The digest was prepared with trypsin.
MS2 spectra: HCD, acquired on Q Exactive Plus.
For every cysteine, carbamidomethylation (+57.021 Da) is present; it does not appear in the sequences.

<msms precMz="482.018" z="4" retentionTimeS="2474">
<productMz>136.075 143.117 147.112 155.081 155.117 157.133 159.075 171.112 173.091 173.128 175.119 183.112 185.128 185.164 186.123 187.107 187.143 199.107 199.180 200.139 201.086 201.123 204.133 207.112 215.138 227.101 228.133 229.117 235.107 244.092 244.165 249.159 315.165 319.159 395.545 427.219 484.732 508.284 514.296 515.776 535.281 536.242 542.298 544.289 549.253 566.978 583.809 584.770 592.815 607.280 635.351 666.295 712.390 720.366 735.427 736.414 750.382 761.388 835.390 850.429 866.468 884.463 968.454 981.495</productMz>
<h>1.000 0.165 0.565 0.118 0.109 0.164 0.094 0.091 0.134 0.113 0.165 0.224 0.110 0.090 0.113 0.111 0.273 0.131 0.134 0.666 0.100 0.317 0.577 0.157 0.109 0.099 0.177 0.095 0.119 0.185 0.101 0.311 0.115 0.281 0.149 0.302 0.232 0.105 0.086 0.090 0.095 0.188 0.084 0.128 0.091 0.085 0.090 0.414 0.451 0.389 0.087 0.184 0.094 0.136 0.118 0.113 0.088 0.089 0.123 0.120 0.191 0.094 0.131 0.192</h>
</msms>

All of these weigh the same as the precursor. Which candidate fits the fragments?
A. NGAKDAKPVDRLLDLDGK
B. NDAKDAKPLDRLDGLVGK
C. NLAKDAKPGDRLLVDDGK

The answer is C.

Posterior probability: 99%
Peak labels: 147.112 is y1 | 204.133 is y2 | 319.159 is y3 | 515.776 is y9^2 | 544.289 is y10^2 | 592.815 is y11^2 | 395.545 is y11^3 | 228.133 is b2 | 583.809 is b11^2 | 186.123 is y2-H2O | 187.107 is y2-NH3 | 535.281 is y10-H2O^2 | 200.139 is a2 | 315.165 is internal AKD